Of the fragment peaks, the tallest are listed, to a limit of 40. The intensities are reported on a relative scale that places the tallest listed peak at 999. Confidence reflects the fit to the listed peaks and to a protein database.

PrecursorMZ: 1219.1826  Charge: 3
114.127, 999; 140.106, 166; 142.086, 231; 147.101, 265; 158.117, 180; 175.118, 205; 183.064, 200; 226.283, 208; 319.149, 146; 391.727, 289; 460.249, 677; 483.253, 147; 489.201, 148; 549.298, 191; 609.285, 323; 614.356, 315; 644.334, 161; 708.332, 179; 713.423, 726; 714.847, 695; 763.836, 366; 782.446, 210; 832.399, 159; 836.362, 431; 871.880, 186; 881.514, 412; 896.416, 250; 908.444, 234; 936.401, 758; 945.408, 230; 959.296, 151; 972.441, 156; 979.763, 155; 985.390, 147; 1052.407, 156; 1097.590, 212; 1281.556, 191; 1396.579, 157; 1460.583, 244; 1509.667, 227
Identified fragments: 175.12 = y1 +R, 460.25 = y4 +PST, 708.33 = y6 +TM[Oxidation], 972.44 = y8 +TY, 1460.58 = y12, 614.36 = b3 +[TMTpro]-THA, 713.42 = b4 +V, 763.84 = b11 2+, 985.39 = b14 2+ +Y[Phospho]AE, 644.33 = y6-CH4SO, 908.44 = y8-CH4SO, 1281.56 = y11-CH4SO, 1396.58 = y12-CH4SO, 1509.67 = y13-CH4SO, 782.45 = b5-H3PO4, 391.73 = b5-H3PO4 2+, 881.51 = b6-H3PO4, 1097.59 = b8-H3PO4, 549.30 = b8-H3PO4 2+, 714.85 = b11-H3PO4 2+, 836.36 = b12-H3PO4 2+, 871.88 = b13-H3PO4 2+, 936.40 = b14-H3PO4 2+
Proposed sequence: [TMTpro]-THAVS[Phospho]VSETDDY[Phospho]AEIIDEEDTYTM[Oxidation]PSTR [0.90]; or [TMTpro]-THAVSVS[Phospho]ETDDY[Phospho]AEIIDEEDTYTM[Oxidation]PSTR [0.10]
The doubt is over which residue is modified.
Theoretical neutral mass: 3654.5170 Da; Precursor mass error: +2.4 ppm; Backbone bonds with an ion: 9 of 27; Species: Homo sapiens; Residues whose order the peaks leave open: T1-A3, S5-D11, Y12-E14, D17-D20, T21-Y22, T23-M24, P25-T27

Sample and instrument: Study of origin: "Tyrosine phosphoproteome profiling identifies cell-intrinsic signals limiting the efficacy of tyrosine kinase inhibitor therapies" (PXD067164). The sample was obtained from Homo sapiens. Urea lysis, reduction/alkylation, trypsin digestion, C18 desalting, TMTpro labelling and pooling, anti-phosphotyrosine (4G10, PT-66) immunoprecipitation plus Fe-NTA enrichment; 140-min C18 nanoLC gradient, DDA on Orbitrap Exploris 480. Proteins were proteolysed with trypsin. Instrument used: Orbitrap Exploris 480. Fragmentation used: HCD.